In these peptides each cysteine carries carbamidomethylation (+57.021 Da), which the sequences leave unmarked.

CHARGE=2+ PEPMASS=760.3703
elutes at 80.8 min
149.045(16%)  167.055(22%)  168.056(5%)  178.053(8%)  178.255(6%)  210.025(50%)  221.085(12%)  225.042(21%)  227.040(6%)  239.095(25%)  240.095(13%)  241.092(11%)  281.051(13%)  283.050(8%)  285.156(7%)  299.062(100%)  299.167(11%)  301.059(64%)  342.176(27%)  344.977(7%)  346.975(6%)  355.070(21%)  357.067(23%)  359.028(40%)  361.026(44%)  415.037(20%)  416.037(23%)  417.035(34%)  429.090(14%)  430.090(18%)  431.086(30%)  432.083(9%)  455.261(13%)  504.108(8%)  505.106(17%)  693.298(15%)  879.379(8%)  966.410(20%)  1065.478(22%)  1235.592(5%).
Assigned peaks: b3 = 285.156; b4 = 342.176; b5 = 455.261; y10 = 1065.478; y12 = 1235.592
Best hit: LNGGLGTSMGCK(+43.01)GPK
Match probability: 25%
Other contenders: LNGGLGTSMGCKGPK(+43.01) 10%
The peaks do not settle the modification site.

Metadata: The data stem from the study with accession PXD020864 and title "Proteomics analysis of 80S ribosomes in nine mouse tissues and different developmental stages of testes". The sample comes from Mus musculus. The sample: material: brain; time: adult; extract: 80S ribosome (monosome) proteins. The proteins were cleaved with trypsin. MS instrument: Orbitrap Fusion Lumos | fragmentation: HCD.